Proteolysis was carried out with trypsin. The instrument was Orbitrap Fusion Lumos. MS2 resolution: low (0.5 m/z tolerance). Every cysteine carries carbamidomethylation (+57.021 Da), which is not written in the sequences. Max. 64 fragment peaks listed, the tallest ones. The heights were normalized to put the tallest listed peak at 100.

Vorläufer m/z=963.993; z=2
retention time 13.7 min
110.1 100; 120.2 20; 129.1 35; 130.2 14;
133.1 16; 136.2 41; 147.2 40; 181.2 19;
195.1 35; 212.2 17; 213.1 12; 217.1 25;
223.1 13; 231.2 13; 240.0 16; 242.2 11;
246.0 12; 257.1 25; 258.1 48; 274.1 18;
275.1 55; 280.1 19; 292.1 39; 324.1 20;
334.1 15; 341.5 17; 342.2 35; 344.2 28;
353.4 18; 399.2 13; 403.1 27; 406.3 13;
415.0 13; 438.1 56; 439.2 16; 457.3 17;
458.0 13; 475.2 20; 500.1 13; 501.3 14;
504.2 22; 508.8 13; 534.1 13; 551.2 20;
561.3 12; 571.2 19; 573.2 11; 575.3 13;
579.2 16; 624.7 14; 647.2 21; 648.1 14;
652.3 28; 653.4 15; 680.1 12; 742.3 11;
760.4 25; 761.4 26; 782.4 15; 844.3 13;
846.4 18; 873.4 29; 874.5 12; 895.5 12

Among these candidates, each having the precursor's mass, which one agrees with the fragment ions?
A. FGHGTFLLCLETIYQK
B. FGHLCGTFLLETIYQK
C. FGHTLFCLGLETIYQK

Select A (FGHGTFLLCLETIYQK).

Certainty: 99%
Fragment matches:
110.1 H immonium
129.1 y1-H2O
136.2 Y immonium
147.2 y1
257.1 y2-H2O
258.1 y2-NH3
275.1 y2
324.1 b3-H2O
342.2 b3
399.2 b4
438.1 y3
439.2 y3 iso1
500.1 b5
551.2 y4
647.2 b6
652.3 y5
653.4 y5 iso1
742.3 b7-H2O
760.4 b7
873.4 b8
874.5 b8 iso1